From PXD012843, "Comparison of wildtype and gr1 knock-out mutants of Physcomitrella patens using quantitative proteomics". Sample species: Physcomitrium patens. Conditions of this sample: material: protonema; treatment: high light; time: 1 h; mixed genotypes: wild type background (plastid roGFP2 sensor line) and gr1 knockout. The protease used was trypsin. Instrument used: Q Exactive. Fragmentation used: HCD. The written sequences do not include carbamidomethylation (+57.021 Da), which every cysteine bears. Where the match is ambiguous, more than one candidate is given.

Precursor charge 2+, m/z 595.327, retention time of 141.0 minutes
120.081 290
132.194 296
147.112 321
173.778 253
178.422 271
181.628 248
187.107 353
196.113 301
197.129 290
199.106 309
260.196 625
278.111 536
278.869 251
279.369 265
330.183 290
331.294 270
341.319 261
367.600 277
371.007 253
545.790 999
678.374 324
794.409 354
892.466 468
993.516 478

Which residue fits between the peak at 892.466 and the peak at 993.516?
Spacing 101.050 -> threonine (T), residue mass 101.048.

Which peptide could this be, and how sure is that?
VPTVDGFVDLK
Conf.: 99%

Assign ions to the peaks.
ion	m/z
Imm-F	120.081
y1	147.112
b2	197.129
int. PT	199.106
y2	260.196
y10++	545.790
y6	678.374
y8	892.466
y9	993.516

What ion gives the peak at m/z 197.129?
m/z 197.129: b2, the first 2 residues (VP), charge 1+.

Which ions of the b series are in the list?
b2.

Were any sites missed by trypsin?
None.

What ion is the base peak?
Ion y10++ is the peak at m/z 545.790: the last 10 residues (PTVDGFVDLK), charge 2+.